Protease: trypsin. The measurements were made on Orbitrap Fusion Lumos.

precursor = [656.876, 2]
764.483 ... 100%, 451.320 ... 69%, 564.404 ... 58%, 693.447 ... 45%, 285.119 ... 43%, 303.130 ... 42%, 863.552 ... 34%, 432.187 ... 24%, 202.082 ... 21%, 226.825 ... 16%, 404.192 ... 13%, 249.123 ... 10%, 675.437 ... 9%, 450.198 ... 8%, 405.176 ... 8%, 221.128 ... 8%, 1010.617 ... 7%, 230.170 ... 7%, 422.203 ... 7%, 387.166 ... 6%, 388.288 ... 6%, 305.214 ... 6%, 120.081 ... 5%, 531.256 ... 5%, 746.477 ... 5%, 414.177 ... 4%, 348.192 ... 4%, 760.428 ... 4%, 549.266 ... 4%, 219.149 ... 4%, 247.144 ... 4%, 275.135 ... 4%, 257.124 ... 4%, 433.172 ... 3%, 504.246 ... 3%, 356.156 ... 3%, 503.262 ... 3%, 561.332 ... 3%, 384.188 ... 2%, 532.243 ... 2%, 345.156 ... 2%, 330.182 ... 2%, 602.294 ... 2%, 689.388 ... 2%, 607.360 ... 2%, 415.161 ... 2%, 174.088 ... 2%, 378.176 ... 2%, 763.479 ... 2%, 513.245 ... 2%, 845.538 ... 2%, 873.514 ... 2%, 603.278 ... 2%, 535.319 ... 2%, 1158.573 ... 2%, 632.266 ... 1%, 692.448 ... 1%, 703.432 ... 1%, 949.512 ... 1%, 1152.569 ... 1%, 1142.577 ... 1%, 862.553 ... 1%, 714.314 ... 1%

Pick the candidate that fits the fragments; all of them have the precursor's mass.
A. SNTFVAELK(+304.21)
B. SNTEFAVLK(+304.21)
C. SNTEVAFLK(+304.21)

(A)

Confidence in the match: 99%
Peaks accounted for: 120.081 [Imm-F]; 174.088 [a2]; 202.082 [b2]; 219.149 [int. FV-CO]; 221.128 [int. TF-CO]; 247.144 [int. FV]; 249.123 [int. TF]; 275.135 [a3]; 285.119 [b3-H2O]; 303.130 [b3]; 305.214 [whole tag]; 330.182 [int. TFV-H2O]; 348.192 [int. TFV]; 422.203 [a4]; 432.187 [b4-H2O]; 433.172 [b4-NH3]; 450.198 [b4]; 451.320 [y1]; 531.256 [b5-H2O]; 532.243 [b5-NH3]; 549.266 [b5]; 564.404 [y2]; 602.294 [b6-H2O]; 603.278 [b6-NH3]; 675.437 [y3-H2O]; 693.447 [y3]; 746.477 [y4-H2O]; 764.483 [y4]; 845.538 [y5-H2O]; 863.552 [y5]; 1010.617 [y6]